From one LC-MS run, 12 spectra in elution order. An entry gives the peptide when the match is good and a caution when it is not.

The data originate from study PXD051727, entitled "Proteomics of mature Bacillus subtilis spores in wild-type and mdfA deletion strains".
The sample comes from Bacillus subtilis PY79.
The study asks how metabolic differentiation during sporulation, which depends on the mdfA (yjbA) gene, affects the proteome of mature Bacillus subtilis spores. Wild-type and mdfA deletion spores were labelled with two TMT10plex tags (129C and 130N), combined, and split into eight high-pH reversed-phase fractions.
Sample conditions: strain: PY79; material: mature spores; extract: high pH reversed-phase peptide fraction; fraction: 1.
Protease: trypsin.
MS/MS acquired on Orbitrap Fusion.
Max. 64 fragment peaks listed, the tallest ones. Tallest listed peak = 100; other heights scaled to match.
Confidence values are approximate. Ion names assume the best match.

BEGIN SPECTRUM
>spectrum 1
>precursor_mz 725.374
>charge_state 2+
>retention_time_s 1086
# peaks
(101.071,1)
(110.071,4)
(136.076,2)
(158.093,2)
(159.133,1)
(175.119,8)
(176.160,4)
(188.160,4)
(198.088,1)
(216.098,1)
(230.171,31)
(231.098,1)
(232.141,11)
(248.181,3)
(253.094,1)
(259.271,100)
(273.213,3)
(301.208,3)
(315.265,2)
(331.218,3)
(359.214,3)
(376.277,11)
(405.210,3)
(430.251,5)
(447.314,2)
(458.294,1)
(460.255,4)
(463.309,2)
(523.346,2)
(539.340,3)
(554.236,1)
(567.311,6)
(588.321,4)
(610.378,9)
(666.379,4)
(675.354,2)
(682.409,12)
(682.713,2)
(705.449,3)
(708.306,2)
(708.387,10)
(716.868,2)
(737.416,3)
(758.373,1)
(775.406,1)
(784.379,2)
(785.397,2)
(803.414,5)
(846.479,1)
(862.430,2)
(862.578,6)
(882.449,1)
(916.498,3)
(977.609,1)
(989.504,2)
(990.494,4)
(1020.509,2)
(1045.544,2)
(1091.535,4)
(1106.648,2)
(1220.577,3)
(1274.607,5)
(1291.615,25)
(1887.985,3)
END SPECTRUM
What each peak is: {"immonium H": 110.071, "y(1)-NH3": 158.093, "y(1)": 175.119, "tag ion": 230.171, "y(2)": 232.141, "a(1)": 273.213, "b(1)": 301.208, "b(2)": 430.251, "y(4)": 460.255, "b(3)": 567.311, "b(4)": 666.379, "b(5)": 737.416, "y(8)": 882.449, "b(7)": 989.504}
Possible identities:
* [+229.1629]-AEHVAHDLDGR at M+1 (confidence 99%)
Molecular formula: C58[13C]4H98N19[15N]O20
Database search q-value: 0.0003
Source protein: Threonylcarbamoyl-AMP synthase (ywlC, P39153)
Residues: 161-171
Observed mass: 1448.733 Da (M+1 peak)

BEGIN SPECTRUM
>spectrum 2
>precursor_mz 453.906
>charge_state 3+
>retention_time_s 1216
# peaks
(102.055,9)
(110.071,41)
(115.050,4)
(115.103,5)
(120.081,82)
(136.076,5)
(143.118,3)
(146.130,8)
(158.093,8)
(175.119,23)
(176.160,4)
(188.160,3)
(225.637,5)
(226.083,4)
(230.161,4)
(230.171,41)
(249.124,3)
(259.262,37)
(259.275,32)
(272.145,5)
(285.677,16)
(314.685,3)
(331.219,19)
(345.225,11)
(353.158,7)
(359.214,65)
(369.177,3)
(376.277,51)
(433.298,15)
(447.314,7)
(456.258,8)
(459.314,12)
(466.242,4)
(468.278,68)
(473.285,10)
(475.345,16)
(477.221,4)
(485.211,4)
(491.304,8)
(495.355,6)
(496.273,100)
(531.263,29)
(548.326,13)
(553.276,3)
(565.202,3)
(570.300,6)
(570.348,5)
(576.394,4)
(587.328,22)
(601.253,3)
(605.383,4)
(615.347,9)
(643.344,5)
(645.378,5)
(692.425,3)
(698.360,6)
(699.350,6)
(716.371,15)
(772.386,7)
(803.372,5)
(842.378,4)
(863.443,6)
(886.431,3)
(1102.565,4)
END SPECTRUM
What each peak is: {"immonium E": 102.055, "immonium H": 110.071, "immonium F": 120.081, "y(1)-NH3": 158.093, "y(1)": 175.119, "tag ion": 230.171, "a(1)": 331.219, "y(3)": 345.225, "b(1)": 359.214, "y(4)-NH3": 456.258, "a(2)": 468.278, "y(4)": 473.285, "b(2)": 496.273, "y(5)-NH3": 570.300, "y(5)": 587.328, "a(3)": 615.347, "b(3)": 643.344, "y(6)-H2O": 698.360, "y(6)-NH3": 699.350, "y(6)": 716.371, "b(4)": 772.386, "y(7)": 863.443, "b(5)": 886.431}
Possible identities:
* [+229.1629]-EHFENQGIR at M+1 (confidence 99%)
Molecular formula: C56[13C]4H92N17[15N]O18
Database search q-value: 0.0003
Source protein: Ribosome biogenesis GTPase A (rbgA, O31743)
Residues: 73-81
Observed mass: 1358.696 Da (M+1 peak)

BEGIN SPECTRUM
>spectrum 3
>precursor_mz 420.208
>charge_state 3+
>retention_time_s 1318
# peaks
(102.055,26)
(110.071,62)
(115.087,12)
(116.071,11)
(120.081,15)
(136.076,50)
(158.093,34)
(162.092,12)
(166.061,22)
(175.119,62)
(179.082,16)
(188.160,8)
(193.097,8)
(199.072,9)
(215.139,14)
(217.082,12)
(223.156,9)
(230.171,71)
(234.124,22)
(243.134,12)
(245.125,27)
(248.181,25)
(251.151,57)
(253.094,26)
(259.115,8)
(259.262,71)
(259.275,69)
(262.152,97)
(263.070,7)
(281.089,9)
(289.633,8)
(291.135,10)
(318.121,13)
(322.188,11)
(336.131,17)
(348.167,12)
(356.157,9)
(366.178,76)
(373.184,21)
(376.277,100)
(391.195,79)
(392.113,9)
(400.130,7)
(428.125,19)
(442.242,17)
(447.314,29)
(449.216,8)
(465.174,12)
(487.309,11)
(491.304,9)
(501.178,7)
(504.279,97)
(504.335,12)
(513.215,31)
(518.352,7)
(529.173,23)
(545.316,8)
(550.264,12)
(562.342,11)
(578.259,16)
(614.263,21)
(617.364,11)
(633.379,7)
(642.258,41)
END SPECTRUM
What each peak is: {"immonium E": 102.055, "immonium H": 110.071, "y(1)-NH3": 158.093, "y(1)": 175.119, "int(ES-H2O)": 199.072, "int(EL-CO)": 215.139, "int(ES)": 217.082, "a(2)": 223.156, "int(EL)": 243.134, "y(2)-NH3": 245.125, "b(2)": 251.151, "int(HD)": 253.094, "y(2)": 262.152, "int(DM[+15.9949])": 263.070, "b(3)-H2O": 348.167, "b(3)": 366.178, "y(3)-H2O": 373.184, "y(3)": 391.195, "int(DM[+15.9949]E)": 392.113, "int(HDM[+15.9949])": 400.130, "b(4)-CH4SO": 449.216, "y(4)": 504.279, "b(4)": 513.215, "int(HDM[+15.9949]E)": 529.173, "b(5)-CH4SO": 578.259, "a(5)": 614.263, "y(5)": 617.364, "b(5)": 642.258}
Possible identities:
* IHDM[+15.9949]ELLESR (confidence 99%)
Molecular formula: C52H87N15O19S
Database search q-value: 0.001
Source protein: Asparagine--tRNA ligase (asnS, P39772)
Residues: 361-370
Observed mass: 1257.602 Da

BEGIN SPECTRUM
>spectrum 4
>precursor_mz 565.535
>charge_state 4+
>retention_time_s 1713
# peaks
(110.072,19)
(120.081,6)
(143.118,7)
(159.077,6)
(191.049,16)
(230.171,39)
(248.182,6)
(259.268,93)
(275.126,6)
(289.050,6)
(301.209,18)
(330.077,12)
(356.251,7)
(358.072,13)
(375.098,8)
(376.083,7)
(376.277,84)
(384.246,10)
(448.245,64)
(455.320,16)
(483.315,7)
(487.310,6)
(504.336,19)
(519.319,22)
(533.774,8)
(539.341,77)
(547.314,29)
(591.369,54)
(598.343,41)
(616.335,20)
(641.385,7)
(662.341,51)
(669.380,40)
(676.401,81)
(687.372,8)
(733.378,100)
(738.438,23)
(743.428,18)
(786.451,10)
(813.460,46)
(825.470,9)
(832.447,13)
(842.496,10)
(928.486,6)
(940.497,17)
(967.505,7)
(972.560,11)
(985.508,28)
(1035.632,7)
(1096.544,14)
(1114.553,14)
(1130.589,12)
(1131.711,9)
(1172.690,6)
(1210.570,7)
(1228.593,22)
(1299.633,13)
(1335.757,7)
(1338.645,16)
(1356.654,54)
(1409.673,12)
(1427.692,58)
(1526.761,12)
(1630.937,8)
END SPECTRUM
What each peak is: {"immonium H": 110.072, "tag ion": 230.171, "int(HH)": 275.126, "b(1)": 301.209, "y(1)": 376.277, "b(2)-CH4SO": 384.246, "b(2)": 448.245, "b(3)-CH4SO": 483.315, "a(3)": 519.319, "y(2)": 539.341, "b(3)": 547.314, "b(4)-CH4SO": 598.343, "b(4)": 662.341, "b(5)-CH4SO": 669.380, "y(3)": 676.401, "b(5)": 733.378, "y(4)": 813.460, "b(6)": 832.447, "y(5)": 928.486, "y(6)-H2O": 967.505, "y(6)": 985.508, "y(7)-H2O": 1096.544, "y(7)": 1114.553, "y(8)": 1228.593, "y(9)": 1299.633, "y(10)-H2O": 1338.645, "y(10)": 1356.654, "y(11)-H2O": 1409.673, "y(11)": 1427.692, "y(12)": 1526.761}
Possible identities:
* [+229.1629]-AM[+15.9949]VN[+0.9840]AVAGANEGDHHYK[+229.1629] (confidence 99%)
Molecular formula: C91[13C]8H153N25[15N]2O31S
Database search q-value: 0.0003
Source protein: Proline--tRNA ligase (proS, O31755)
Residues: 352-368
Observed mass: 2258.111 Da

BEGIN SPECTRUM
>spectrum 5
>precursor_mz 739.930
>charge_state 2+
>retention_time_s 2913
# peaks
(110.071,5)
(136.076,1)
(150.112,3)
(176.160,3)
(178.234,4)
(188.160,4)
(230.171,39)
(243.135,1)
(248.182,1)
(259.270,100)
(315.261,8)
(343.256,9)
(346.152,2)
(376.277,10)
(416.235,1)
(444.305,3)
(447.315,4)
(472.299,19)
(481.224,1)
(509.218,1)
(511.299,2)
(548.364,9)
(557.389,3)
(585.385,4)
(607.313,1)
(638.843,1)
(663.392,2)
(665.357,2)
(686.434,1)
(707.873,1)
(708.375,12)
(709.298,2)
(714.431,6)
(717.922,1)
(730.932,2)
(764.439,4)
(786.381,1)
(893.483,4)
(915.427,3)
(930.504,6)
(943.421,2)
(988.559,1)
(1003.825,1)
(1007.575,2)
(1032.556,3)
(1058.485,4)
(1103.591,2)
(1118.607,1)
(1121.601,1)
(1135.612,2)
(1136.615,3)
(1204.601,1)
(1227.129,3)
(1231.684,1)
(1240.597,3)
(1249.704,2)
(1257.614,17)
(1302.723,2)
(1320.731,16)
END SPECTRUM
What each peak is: {"tag ion": 230.171, "a(1)": 315.261, "b(1)": 343.256, "y(1)": 376.277, "a(2)": 444.305, "y(2)": 447.315, "b(2)": 472.299, "y(3)": 548.364, "a(3)": 557.389, "b(3)": 585.385, "y(4)": 663.392, "a(4)": 686.434, "b(4)": 714.431, "y(5)": 764.439, "y(6)": 893.483, "b(6)": 930.504, "y(7)-H2O": 988.559, "y(8)": 1135.612, "y(8) iso1": 1136.615}
Possible identities:
* [+229.1629]-IEIETDTAK[+229.1629] at M+1 (confidence 99%)
Molecular formula: C59[13C]8H114N12[15N]2O22
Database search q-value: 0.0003
Source protein: Putative lipid kinase BmrU (bmrU, P39074)
Residues: 258-266
Observed mass: 1477.845 Da (M+1 peak)

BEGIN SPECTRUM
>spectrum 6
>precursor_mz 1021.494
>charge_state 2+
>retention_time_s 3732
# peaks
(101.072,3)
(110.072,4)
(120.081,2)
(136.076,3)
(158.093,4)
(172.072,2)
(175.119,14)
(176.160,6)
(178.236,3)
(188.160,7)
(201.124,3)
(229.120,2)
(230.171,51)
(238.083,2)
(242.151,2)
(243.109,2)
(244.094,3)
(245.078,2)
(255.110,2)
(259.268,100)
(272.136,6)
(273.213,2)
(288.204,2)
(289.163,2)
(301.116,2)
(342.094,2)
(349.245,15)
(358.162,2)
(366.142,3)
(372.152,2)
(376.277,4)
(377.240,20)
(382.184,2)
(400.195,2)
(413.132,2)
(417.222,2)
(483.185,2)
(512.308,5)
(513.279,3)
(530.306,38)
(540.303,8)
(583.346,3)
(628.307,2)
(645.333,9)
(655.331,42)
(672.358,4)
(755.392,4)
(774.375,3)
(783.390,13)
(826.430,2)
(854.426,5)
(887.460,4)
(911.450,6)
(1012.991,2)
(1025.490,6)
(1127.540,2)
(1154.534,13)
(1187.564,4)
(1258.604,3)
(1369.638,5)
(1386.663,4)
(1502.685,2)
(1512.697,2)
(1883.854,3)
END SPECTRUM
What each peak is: {"immonium Q": 101.072, "immonium F": 120.081, "immonium Y": 136.076, "y(1)-NH3": 158.093, "int(GN)": 172.072, "y(1)": 175.119, "int(DL-CO)": 201.124, "int(DL)": 229.120, "tag ion": 230.171, "int(LQ)": 242.151, "int(QN)": 243.109, "int(DQ)": 244.094, "int(ED)": 245.078, "y(2)-NH3": 272.136, "y(2)": 289.163, "int(GNE)": 301.116, "a(1)": 349.245, "int(IED)": 358.162, "int(DQAG)": 372.152, "b(1)": 377.240, "y(3)-NH3": 400.195, "y(3)": 417.222, "a(2)": 512.308, "y(4)-NH3": 513.279, "y(4)": 530.306, "b(2)": 540.303, "y(5)-NH3": 628.307, "y(5)": 645.333, "b(3)": 655.331, "a(4)": 755.392, "y(6)": 774.375, "b(4)": 783.390, "a(5)": 826.430, "b(5)": 854.426, "y(7)": 887.460, "b(6)": 911.450, "b(7)": 1025.490, "b(8)": 1154.534, "y(10)": 1187.564, "y(11)": 1258.604, "y(12)-NH3": 1369.638, "y(12)": 1386.663}
Possible identities:
* [+229.1629]-FYDQAGNEIEDLQNR at M+1 (confidence 99%)
Molecular formula: C85[13C]4H134N23[15N]O31
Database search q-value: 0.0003
Source protein: Probable metallophosphoesterase YsnB (ysnB, P94559)
Residues: 152-166
Observed mass: 2040.973 Da (M+1 peak)

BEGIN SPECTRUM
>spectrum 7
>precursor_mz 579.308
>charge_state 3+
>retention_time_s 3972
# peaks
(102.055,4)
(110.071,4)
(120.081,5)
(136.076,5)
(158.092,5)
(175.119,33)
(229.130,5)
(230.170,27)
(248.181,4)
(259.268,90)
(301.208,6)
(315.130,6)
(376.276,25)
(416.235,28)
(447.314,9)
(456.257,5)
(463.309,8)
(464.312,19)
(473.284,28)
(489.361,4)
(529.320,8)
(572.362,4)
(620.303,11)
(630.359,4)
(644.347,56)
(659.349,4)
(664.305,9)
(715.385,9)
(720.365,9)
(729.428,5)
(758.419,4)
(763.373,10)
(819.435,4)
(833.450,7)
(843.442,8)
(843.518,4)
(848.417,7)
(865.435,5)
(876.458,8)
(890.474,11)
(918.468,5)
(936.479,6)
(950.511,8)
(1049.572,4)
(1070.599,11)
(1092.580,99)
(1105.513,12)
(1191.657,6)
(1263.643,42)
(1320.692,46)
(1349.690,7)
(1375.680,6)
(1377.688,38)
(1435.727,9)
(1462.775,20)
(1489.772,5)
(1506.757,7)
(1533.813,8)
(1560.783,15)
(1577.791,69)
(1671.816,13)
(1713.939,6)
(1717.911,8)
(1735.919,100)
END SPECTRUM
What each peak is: none made
Possible identities: not identified
Observed mass: 1734.902 Da

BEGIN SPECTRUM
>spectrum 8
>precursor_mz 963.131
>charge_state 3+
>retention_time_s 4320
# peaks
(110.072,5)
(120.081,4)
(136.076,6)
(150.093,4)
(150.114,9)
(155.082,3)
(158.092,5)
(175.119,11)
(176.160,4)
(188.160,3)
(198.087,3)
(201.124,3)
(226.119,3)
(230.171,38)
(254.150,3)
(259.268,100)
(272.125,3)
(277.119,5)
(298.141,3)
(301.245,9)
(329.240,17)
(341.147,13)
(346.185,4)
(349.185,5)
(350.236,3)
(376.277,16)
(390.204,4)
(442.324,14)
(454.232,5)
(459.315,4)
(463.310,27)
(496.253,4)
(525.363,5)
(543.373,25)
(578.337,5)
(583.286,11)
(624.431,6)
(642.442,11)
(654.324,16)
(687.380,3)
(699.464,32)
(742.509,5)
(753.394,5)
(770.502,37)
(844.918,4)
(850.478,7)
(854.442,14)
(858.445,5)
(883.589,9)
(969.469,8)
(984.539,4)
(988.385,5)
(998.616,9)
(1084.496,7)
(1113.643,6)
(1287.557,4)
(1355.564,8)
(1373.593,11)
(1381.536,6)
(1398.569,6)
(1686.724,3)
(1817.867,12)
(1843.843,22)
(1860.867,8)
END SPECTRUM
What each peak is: {"immonium F": 120.081, "y(1)-NH3": 158.092, "y(1)": 175.119, "int(TV)": 201.124, "tag ion": 230.171, "a(1)": 301.245, "b(1)": 329.240, "y(3)": 349.185, "b(2)": 442.324, "y(4)": 496.253, "b(3)-H2O": 525.363, "b(3)": 543.373, "y(5)": 583.286, "b(4)-H2O": 624.431, "b(4)": 642.442, "y(6)": 654.324, "b(5)": 699.464, "a(6)": 742.509, "y(7)": 753.394, "b(6)": 770.502, "y(8)": 854.442, "b(7)": 883.589, "y(9)": 969.469, "b(8)": 998.616, "y(10)": 1084.496, "b(9)": 1113.643, "y(13)": 1373.593}
Possible identities:
* [+229.1629]-VITVGALDDNNTASSDDDTVASFSSR at M+1 (confidence 95%)
Molecular formula: C116[13C]4H193N32[15N]O49
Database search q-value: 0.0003
Source protein: Serine protease AprX (aprX, O31788)
Residues: 310-335
Observed mass: 2886.371 Da (M+1 peak)

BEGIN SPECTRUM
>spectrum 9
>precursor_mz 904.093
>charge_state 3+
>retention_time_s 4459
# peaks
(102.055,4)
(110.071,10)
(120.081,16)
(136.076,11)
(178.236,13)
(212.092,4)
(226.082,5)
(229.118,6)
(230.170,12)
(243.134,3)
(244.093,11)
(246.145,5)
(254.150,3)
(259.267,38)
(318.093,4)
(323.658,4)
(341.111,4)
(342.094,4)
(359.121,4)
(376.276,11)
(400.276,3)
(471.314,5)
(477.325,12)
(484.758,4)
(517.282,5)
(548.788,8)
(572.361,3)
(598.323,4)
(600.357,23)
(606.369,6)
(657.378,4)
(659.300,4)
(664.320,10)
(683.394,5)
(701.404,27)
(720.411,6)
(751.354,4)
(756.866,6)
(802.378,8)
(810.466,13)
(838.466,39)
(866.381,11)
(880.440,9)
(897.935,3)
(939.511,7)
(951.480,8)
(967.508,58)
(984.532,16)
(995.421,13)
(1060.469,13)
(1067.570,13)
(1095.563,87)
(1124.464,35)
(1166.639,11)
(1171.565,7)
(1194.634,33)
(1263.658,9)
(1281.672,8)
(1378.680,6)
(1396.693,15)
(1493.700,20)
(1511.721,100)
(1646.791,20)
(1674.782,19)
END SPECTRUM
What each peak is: {"immonium E": 102.055, "immonium H": 110.071, "immonium F": 120.081, "immonium Y": 136.076, "y(2)-NH3": 229.118, "tag ion": 230.170, "int(DQ)": 244.093, "y(2)": 246.145, "int(SDD)": 318.093, "b(2)": 400.276, "b(3)": 471.314, "a(4)": 572.361, "b(4)": 600.357, "b(5)-H2O": 683.394, "b(5)": 701.404, "a(6)": 810.466, "b(6)": 838.466, "a(7)": 939.511, "b(7)": 967.508, "a(8)": 1067.570, "b(8)": 1095.563, "a(9)": 1166.639, "b(9)": 1194.634, "b(10)-H2O": 1263.658, "b(10)": 1281.672, "b(11)-H2O": 1378.680, "b(11)": 1396.693, "b(12)-H2O": 1493.700, "b(12)": 1511.721, "a(13)": 1646.791, "b(13)": 1674.782}
Possible identities:
* [+229.1629]-GLAETHEQVSDDYFEGTIDQNL (confidence 99%)
Molecular formula: C114[13C]4H177N28[15N]O44
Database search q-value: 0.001
Source protein: Uncharacterized protein YozQ (yozQ, Q7WY68)
Residues: 75-96
Observed mass: 2709.257 Da

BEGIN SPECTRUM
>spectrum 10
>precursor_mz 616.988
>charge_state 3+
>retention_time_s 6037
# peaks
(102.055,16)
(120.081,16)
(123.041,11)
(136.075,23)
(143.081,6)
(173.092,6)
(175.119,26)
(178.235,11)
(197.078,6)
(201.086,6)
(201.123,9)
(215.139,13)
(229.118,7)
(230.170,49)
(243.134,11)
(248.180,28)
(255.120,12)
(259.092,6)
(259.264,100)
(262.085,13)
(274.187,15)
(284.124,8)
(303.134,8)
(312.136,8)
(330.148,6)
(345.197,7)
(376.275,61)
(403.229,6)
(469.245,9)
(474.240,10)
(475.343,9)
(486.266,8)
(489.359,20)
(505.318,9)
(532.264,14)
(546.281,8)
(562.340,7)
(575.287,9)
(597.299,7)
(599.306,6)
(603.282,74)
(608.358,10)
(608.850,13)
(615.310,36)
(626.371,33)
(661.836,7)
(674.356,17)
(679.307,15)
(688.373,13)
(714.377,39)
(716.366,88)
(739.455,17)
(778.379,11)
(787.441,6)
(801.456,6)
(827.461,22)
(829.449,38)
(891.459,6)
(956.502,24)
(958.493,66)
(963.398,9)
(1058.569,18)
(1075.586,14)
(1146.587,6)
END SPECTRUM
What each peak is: {"immonium E": 102.055, "y(1)": 175.119, "tag ion": 230.170, "y(2)": 274.187, "b(1)": 345.197, "y(3)": 403.229, "b(2)": 474.240, "y(4)-CH4SO": 486.266, "a(3)": 575.287, "b(3)": 603.282, "y(5)-CH4SO": 615.310, "y(5)": 679.307, "a(4)": 688.373, "y(6)-CH4SO": 714.377, "b(4)": 716.366, "y(6)": 778.379, "a(5)": 801.456, "y(7)-CH4SO": 827.461, "b(5)": 829.449, "y(7)": 891.459, "y(8)-CH4SO": 956.502, "b(6)": 958.493}
Possible identities:
* [+229.1629]-DEELLELVEM[+15.9949]EVR (confidence 99%)
Molecular formula: C76[13C]4H134N17[15N]O29S
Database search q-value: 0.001
Source protein: Elongation factor Tu (tuf, P33166)
Residues: 144-156
Observed mass: 1847.942 Da

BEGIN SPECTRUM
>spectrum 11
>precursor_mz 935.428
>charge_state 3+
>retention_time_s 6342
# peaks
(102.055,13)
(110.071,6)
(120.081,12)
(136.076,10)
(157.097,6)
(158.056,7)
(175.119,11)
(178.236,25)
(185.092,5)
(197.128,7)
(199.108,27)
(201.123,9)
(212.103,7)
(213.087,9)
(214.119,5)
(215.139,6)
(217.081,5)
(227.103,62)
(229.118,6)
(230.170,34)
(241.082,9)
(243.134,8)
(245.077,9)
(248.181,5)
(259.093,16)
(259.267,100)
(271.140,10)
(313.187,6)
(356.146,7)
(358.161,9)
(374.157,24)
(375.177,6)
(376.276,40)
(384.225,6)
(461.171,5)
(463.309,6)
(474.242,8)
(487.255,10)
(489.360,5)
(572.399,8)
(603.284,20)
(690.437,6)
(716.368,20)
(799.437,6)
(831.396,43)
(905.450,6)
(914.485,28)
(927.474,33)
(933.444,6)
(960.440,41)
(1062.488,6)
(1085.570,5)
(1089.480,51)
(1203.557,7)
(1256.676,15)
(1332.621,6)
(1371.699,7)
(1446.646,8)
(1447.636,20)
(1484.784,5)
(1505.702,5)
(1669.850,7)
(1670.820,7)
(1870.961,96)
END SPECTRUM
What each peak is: {"immonium E": 102.055, "immonium F": 120.081, "tag ion": 230.170, "y(2)-H2O": 259.093, "y(3)-H2O": 356.146, "int(DEL)": 358.161, "y(3)": 374.157, "b(2)": 474.242, "int(PEFL)": 487.255, "b(3)": 603.284, "b(4)": 716.368, "b(5)": 831.396, "b(6)": 960.440, "b(7)": 1089.480, "b(10)": 1446.646}
Possible identities:
* [+229.1629]-EDELDEELEDINPEFLVGDPEE (confidence 90%)
Molecular formula: C118[13C]4H183N24[15N]O50
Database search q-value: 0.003
Source protein: Spore coat protein E (cotE, P14016)
Residues: 160-181
Observed mass: 2803.262 Da

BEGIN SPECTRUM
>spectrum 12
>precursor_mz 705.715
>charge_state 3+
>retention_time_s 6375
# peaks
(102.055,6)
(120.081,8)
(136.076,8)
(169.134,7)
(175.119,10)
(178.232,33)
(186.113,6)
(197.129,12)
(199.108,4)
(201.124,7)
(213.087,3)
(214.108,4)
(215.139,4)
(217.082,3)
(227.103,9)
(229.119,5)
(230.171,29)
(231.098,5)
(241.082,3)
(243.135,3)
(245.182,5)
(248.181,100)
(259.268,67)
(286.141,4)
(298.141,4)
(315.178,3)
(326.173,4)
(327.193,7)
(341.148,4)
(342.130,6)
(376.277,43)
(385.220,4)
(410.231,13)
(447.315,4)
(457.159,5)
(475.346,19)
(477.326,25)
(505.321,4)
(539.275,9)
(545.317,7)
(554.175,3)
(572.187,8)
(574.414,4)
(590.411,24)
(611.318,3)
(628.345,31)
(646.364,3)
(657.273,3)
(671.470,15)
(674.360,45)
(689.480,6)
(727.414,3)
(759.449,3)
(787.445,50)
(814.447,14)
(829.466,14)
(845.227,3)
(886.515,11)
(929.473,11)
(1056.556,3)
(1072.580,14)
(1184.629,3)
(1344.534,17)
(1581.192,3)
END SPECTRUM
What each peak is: {"immonium E": 102.055, "y(1)": 175.119, "tag ion": 230.171, "int(VAD)": 286.141, "int(VPE)": 326.173, "int(PEN)": 341.148, "y(3)-NH3": 385.220, "b(3)": 545.317, "y(5)-NH3": 611.318, "y(5)": 628.345, "a(4)": 646.364, "b(4)": 674.360, "y(6)": 727.414, "a(5)": 759.449, "b(5)": 787.445, "y(7)": 814.447, "b(6)": 886.515, "y(8)": 929.473, "b(8)": 1072.580}
Possible identities:
* [+229.1629]-SVEELVADLDSVPENIR at M+1 (confidence 60%)
* [+229.1629]-SVEELVADLN[+0.9840]SVPENIR at M+1 (confidence 25%)
Observed mass: 2114.123 Da (M+1 peak)